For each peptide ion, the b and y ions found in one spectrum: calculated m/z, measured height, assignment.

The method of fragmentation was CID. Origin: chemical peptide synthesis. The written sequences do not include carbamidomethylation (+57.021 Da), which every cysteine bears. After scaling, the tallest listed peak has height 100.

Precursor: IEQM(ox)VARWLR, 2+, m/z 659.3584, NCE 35
  538.30|100 "y8(2+)"
  1143.60|26 "b9"
  474.27|11 "y7(2+)"
  474.28|11 "y3"
  602.82|7 "y9(2+)"
  572.30|6 "b9(2+)"
  844.43|5 "b7"
  630.38|5 "y4"
  515.76|4 "b8(2+)"
  243.13|3 "b2"
  617.30|3 "b5"
  288.20|3 "y2"
  518.23|3 "b4"
  371.19|3 "b3"
  1030.51|3 "b8"
  800.49|3 "y6"
  701.42|2 "y5"
  688.33|2 "b6"
  351.21|1 "y5(2+)"
  1075.58|1 "y8"
  947.52|1 "y7"

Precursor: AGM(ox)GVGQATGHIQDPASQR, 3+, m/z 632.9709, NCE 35
  811.41|100 "y16(2+)"
  558.30|44 "y5"
  605.30|36 "y11(2+)"
  432.19|30 "b5"
  670.31|25 "b14(2+)"
  554.78|18 "y10(2+)"
  704.85|14 "y13(2+)"
  782.89|13 "y15(2+)"
  801.38|10 "y7"
  640.82|10 "y12(2+)"
  673.33|9 "y6"
  612.79|8 "b13(2+)"
  333.12|8 "b4"
  526.27|5 "y9(2+)"
  276.10|5 "b3"
  884.92|4 "y17(2+)"
  617.27|4 "b7"
  489.21|3 "b6"
  688.31|3 "b8"
  914.47|3 "y8"
  548.76|3 "b12(2+)"
  789.36|3 "b9"
  492.22|2 "b11(2+)"
  457.74|2 "y8(2+)"
  279.65|2 "y5(2+)"
  983.44|2 "b11"
  390.21|2 "y3"
  461.25|1 "y4"
  1096.52|1 "b12"
  913.43|1 "y18(2+)"
  401.20|1 "y7(2+)"
  337.17|1 "y6(2+)"
  1108.55|1 "y10"
  1051.53|1 "y9"
  754.35|1 "b16(2+)"
  718.83|1 "b15(2+)"
  846.38|1 "b10"
  303.18|1 "y2"
  1339.61|1 "b14"
  1209.60|1 "y11"
  231.13|1 "y4(2+)"
  1280.63|1 "y12"
  1224.58|1 "b13"
  1436.66|1 "b15"
  1465.71|1 "y14"

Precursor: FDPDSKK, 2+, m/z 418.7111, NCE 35
  574.32|100 "y5"
  263.10|50 "b2"
  287.66|26 "y5(2+)"
  275.21|5 "y2"
  362.24|5 "y3"
  147.11|5 "y1"
  689.35|4 "y6"
  690.31|3 "b6"
  475.18|2 "b4"
  345.18|1 "y6(2+)"
  562.21|1 "b5"
  477.27|1 "y4"
  239.14|1 "y4(2+)"

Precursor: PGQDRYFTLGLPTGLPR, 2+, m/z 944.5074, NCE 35
  745.93|100 "y13(2+)"
  810.48|24 "y8"
  640.38|22 "y6"
  1248.64|17 "b11"
  1334.75|16 "y12"
  923.57|16 "y9"
  1171.68|13 "y11"
  1024.61|10 "y10"
  1616.84|9 "b15"
  808.93|7 "b15(2+)"
  895.98|7 "y16(2+)"
  554.27|6 "b5"
  1135.55|5 "b10"
  753.46|5 "y7"
  864.40|5 "b7"
  717.33|4 "b6"
  803.44|4 "y14(2+)"
  1713.90|4 "b16"
  1078.53|3 "b9"
  867.47|3 "y15(2+)"
  1503.76|3 "b14"
  857.45|3 "b16(2+)"
  752.38|2 "b14(2+)"
  272.17|2 "y2"
  398.17|2 "b4"
  586.35|2 "y11(2+)"
  442.28|2 "y4"
  568.28|2 "b10(2+)"
  462.29|2 "y9(2+)"
  1446.74|1 "b13"
  543.32|1 "y5"
  385.26|1 "y3"
  483.23|1 "b8(2+)"
  1345.69|1 "b12"
  673.35|1 "b12(2+)"
  965.45|1 "b8"
  1490.85|1 "y13"
  283.14|1 "b3"
  1605.87|1 "y14"
  1790.95|1 "y16"

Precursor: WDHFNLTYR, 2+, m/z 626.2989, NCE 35
  475.75|100 "y7(2+)"
  813.37|35 "b6"
  813.43|35 "y6"
  666.36|22 "y5"
  439.17|15 "b3"
  439.23|15 "y3"
  586.24|12 "b4"
  533.26|10 "y8(2+)"
  950.48|8 "y7"
  552.31|7 "y4"
  338.18|3 "y2"
  1065.51|3 "y8"
  700.28|2 "b5"
  914.42|2 "b7"
  1077.48|2 "b8"
  539.24|1 "b8(2+)"
  302.11|1 "b2"
  457.71|1 "b7(2+)"
  407.19|1 "b6(2+)"
  407.22|1 "y6(2+)"
  293.62|1 "b4(2+)"
  175.12|1 "y1"

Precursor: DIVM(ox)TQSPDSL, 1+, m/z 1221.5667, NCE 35
  791.36|100 "b7"
  1090.47|41 "b10"
  894.39|38 "y8"
  993.46|19 "y9"
  704.33|17 "b6"
  747.35|16 "y7"
  518.25|16 "y5"
  646.30|15 "y6"
  475.22|10 "b4"
  431.21|9 "y4"
  1003.44|8 "b9"
  576.27|7 "b5"
  888.41|1 "b8"

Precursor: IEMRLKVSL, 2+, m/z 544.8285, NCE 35
  488.29|100 "y8(2+)"
  479.28|99 "b8(2+)"
  423.77|93 "y7(2+)"
  318.20|75 "y3"
  435.77|47 "b7(2+)"
  386.23|47 "b6(2+)"
  870.52|29 "b7"
  771.45|29 "b6"
  219.13|26 "y2"
  846.52|19 "y7"
  530.28|16 "b4"
  243.13|14 "b2"
  715.48|11 "y6"
  446.30|9 "y4"
  643.36|9 "b5"
  957.55|7 "b8"
  975.57|6 "y8"
  358.24|6 "y6(2+)"
  374.17|4 "b3"
  559.38|3 "y5"
  322.18|2 "b5(2+)"
  280.19|1 "y5(2+)"

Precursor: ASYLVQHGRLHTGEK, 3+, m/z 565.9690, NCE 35
  631.34|100 "y11(2+)"
  631.84|100 "b11(2+)"
  687.88|82 "y12(2+)"
  769.42|56 "y13(2+)"
  775.40|28 "b14(2+)"
  581.81|27 "y10(2+)"
  812.93|21 "y14(2+)"
  517.78|19 "y9(2+)"
  449.25|14 "y8(2+)"
  322.14|10 "b3"
  435.22|10 "b4"
  534.29|9 "b5"
  434.22|5 "y4"
  799.41|4 "b7"
  682.37|3 "b12(2+)"
  420.74|3 "y7(2+)"
  710.88|2 "b13(2+)"
  662.35|2 "b6"
  684.37|2 "y6"
  1034.55|2 "y9"
  276.16|1 "y2"
  571.28|1 "y5"
  286.15|1 "y5(2+)"
  897.49|1 "y8"
  400.21|1 "b7(2+)"
  333.18|1 "y3"
  856.43|1 "b8"
  342.69|1 "y6(2+)"
  1012.53|1 "b9"
  1125.62|1 "b10"
  1162.61|1 "y10"
  840.47|1 "y7"
  159.08|1 "b2"

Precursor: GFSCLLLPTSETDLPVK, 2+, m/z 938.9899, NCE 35
  1086.57|100 "y10"
  791.41|37 "b7"
  1199.65|30 "y11"
  1534.75|11 "b14"
  678.33|11 "b6"
  1312.74|9 "y12"
  343.23|5 "y3"
  456.32|3 "y4"
  888.46|2 "b8"
  888.47|2 "y8"
  989.51|2 "b9"
  989.51|2 "y9"
  565.24|2 "b5"
  1421.66|2 "b13"
  1730.87|2 "b16"
  1425.82|1 "y13"
  672.39|1 "y6"
  801.44|1 "y7"
  793.43|1 "y14(2+)"
  1205.59|1 "b11"
  1076.54|1 "b10"
  836.94|1 "y15(2+)"
  571.34|1 "y5"
  910.48|1 "y16(2+)"
  1306.63|1 "b12"
  543.79|1 "y10(2+)"
  1585.85|1 "y14"
  292.13|1 "b3"
  452.16|1 "b4"
  1672.88|1 "y15"
  1631.80|1 "b15"
  600.33|1 "y11(2+)"

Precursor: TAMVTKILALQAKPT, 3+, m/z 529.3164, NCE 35
  707.43|100 "y13(2+)"
  685.42|45 "b13(2+)"
  641.91|41 "y12(2+)"
  592.37|35 "y11(2+)"
  416.25|25 "y4"
  544.31|25 "y5"
  217.12|24 "y2"
  929.55|17 "b9"
  465.28|14 "b9(2+)"
  329.20|13 "y6(2+)"
  858.51|13 "b8"
  585.85|11 "b11(2+)"
  728.43|11 "y7"
  733.94|11 "b14(2+)"
  657.39|10 "y6"
  403.20|10 "b4"
  1042.63|10 "b10"
  173.09|9 "b2"
  173.11|9 "y3(2+)"
  621.37|9 "b12(2+)"
  304.13|8 "b3"
  745.43|8 "b7"
  345.21|7 "y3"
  364.72|6 "y7(2+)"
  632.34|6 "b6"
  421.26|5 "y8(2+)"
  504.25|4 "b5"
  541.85|4 "y10(2+)"
  429.76|4 "b8(2+)"
  1241.73|4 "b12"
  742.95|3 "y14(2+)"
  272.66|2 "y5(2+)"
  1170.69|2 "b11"
  477.80|2 "y9(2+)"
  841.51|2 "y8"
  373.22|2 "b7(2+)"
  954.60|1 "y9"
  316.68|1 "b6(2+)"
  521.82|1 "b10(2+)"
  1082.69|1 "y10"
  1183.74|1 "y11"

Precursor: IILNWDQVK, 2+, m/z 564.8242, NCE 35
  902.47|100 "y7"
  789.39|34 "y6"
  227.18|24 "b2"
  675.35|13 "y5"
  451.74|12 "y7(2+)"
  489.27|10 "y4"
  340.26|7 "b3"
  454.30|4 "b4"
  982.54|4 "b8"
  640.38|4 "b5"
  508.28|3 "y8(2+)"
  755.41|3 "b6"
  1015.56|2 "y8"
  374.24|2 "y3"
  883.47|2 "b7"
  246.18|2 "y2"
  395.20|1 "y6(2+)"
  338.18|1 "y5(2+)"

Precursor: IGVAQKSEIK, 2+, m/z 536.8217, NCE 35
  813.45|100 "b8"
  480.28|87 "y9(2+)"
  260.20|69 "y2"
  803.46|51 "y7"
  451.77|49 "y8(2+)"
  926.53|40 "b9"
  732.43|27 "y6"
  604.37|24 "y5"
  476.27|23 "y4"
  402.23|15 "y7(2+)"
  270.18|11 "b3"
  597.37|10 "b6"
  469.28|9 "b5"
  902.53|7 "y8"
  959.55|5 "y9"
  684.40|5 "b7"
  341.22|5 "b4"
  171.11|4 "b2"
  389.24|4 "y3"
  407.23|2 "b8(2+)"
  463.77|1 "b9(2+)"
  366.72|1 "y6(2+)"
  299.19|1 "b6(2+)"